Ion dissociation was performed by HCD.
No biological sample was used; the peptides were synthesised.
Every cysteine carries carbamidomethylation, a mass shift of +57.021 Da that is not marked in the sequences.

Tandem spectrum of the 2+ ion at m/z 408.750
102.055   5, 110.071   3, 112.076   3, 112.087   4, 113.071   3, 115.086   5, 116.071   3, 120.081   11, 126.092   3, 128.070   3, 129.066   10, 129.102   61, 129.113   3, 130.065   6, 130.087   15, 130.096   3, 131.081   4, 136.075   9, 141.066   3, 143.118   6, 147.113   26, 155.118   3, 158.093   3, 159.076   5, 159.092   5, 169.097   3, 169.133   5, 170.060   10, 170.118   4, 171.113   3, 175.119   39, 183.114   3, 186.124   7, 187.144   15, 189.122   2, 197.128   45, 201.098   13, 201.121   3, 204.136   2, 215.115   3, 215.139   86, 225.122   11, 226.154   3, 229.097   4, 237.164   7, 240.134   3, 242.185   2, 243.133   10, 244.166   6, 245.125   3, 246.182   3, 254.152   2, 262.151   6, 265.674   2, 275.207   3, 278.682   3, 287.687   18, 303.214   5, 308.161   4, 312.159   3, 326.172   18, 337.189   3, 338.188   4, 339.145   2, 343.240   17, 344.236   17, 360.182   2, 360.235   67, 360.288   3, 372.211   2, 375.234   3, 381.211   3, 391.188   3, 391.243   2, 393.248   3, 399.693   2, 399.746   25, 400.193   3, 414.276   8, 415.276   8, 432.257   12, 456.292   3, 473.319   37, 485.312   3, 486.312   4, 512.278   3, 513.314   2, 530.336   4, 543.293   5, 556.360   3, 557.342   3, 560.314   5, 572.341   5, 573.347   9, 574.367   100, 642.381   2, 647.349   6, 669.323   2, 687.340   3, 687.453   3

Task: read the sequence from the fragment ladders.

For precursor m/z 408.750 and charge 2+: neutral mass 815.485 Da.

Start at 19.018 (water plus a proton) and follow the y series from the C-terminus:
y1 175.119: +156.101 = R
y2 303.214: +128.095 = K
y3 360.235: +57.021 = G
y4 473.319: +113.084 = L/I
y5 574.367: +101.048 = T
y6 687.453: +113.086 = L/I
From the final y ion to the full peptide (MH+): 129.04 = E

Take a proton (1.007) as the start and read the b series from the N-terminus:
b2 243.133: +242.126 = a gap (could be E + L/I, or K + N, in either order)
b(n) 642.381: +399.248 = an unresolved gap
Beyond the last b ion, up to the whole peptide (MH+, less water): 156.10 = R

Calculated mass 815.487 Da; matched peptide EITLGKR. These steps cannot tell L from I.

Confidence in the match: 0.99
Matched peaks: 175.12 is y1; 303.21 is y2; 360.24 is y3; 473.32 is y4; 237.16 is y4^2+; 574.37 is y5; 287.69 is y5^2+; 687.45 is y6; 243.13 is b2; 642.38 is b6; 158.09 is y1-NH3; 456.29 is y4-NH3; 556.36 is y5-H2O; 557.34 is y5-NH3; 278.68 is y5-H2O^2+; 225.12 is b2-H2O; 326.17 is b3-H2O; 102.06 is a1; 215.14 is a2; 399.75 is precursor-H2O^2+; 143.12 is internal-LG-CO; 171.11 is internal-LG; 186.12 is internal-GK; 112.09 is immonium R-NH3; 129.11 is immonium R